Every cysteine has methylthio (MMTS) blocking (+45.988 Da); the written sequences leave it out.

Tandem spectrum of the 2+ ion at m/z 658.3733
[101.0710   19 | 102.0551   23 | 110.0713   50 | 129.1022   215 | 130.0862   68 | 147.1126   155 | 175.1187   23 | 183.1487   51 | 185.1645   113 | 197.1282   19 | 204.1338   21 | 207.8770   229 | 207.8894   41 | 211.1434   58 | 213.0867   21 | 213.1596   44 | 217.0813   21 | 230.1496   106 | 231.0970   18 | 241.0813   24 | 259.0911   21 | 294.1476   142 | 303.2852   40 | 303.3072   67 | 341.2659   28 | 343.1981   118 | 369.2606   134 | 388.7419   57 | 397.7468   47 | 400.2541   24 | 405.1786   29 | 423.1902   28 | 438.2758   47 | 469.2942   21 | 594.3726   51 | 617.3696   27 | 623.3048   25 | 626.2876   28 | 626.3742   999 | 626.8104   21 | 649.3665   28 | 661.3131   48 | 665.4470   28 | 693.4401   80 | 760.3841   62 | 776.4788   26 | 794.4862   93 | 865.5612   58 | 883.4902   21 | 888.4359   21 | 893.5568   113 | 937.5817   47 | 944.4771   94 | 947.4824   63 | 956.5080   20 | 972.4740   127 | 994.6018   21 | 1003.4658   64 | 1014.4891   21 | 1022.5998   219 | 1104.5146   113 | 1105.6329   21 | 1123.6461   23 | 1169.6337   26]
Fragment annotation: y1 147.11 | y2 294.15 | y3 423.19 | y5 623.30 | y8 947.48 | b3 369.26 | b5 594.37 | b6 693.44 | b7 794.49 | b7^2 397.75 | b8 893.56 | b9 1022.60 | b10 1169.63 | y1-H2O 129.10 | y1-NH3 130.09 | y2-CH4SO 230.15 | y3-H2O 405.18 | y8-CH4SO 883.49 | b7-H2O 776.48 | b7-H2O^2 388.74 | b8-H2O^2 438.28 | b10-CH4SO 1105.63 | a3 341.27 | a6 665.45 | a8 865.56 | a9 994.60 | parent-CH4SO^2 626.37 | parent-H2O^2 649.37 | Imm-Q 101.07 | Imm-E 102.06
Suggested sequence: RVIPQVTVEM(ox)K (prob. 0.99)
Modified residues: oxidation on M10
Formula: C57H102N16O17S
Bonds covered: 7 of 10
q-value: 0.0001
Organism: Mus musculus
Observed mass: 1314.732 Da
Order not shown by the fragments: R1-I3, P4-Q5

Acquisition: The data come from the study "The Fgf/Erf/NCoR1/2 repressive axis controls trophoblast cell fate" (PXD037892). The specimen is from Mus musculus. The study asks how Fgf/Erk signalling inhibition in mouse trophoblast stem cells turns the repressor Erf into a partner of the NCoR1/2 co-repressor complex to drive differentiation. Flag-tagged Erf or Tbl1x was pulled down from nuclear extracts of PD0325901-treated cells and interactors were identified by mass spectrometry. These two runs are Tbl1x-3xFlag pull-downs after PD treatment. Anti-FLAG M2 co-immunoprecipitation from nuclear extracts of Tbl1x-3xFlag trophoblast stem cells; on-bead trypsin/LysC digestion; nano RSLC coupled to Orbitrap Fusion Lumos or Q Exactive HF. Protein cleavage by trypsin. Fragmentation: HCD.